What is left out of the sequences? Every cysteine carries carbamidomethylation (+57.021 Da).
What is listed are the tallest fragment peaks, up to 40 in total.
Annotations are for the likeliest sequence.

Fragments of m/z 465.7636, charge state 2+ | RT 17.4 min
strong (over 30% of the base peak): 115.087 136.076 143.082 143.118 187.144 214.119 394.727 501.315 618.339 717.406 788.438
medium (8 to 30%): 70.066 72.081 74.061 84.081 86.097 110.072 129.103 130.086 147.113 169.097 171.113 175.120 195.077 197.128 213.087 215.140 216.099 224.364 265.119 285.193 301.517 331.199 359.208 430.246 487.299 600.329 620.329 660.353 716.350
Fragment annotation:
- 147.113: y(1)
- 331.199: y(3)
- 487.299: y(4)
- 618.339: y(5)
- 717.406: y(6)
- 359.208: y(6) 2+
- 788.438: y(7)
- 394.727: y(7) 2+
- 430.246: y(8) 2+
- 143.082: b(2)
- 214.119: b(3)
- 600.329: b(6)
- 129.103: y(1)-H2O
- 130.086: y(1)-NH3
- 115.087: a(2)
- 143.118: int AV-CO
- 171.113: int AV
- 70.066: P immonium
- 72.081: V immonium
- 84.081: K-NH3 immonium
Rank 1: AAAVMRPSK (99%)
Mods: none
Chemical formula: C39H71N13O11S
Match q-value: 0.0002
Source protein: Isocitrate dehydrogenase [NADP] (OGH68_02870, A0ABY6I0M4)
Taxon: Streptomyces peucetius
Measured neutral mass: 929.513 Da
Order not fixed by the main ion series: P7-S8

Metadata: The sample was sourced from Streptomyces peucetius subsp. caesius. The digestion used trypsin. The fragmentation method was HCD, and the measurements were made on Q Exactive HF.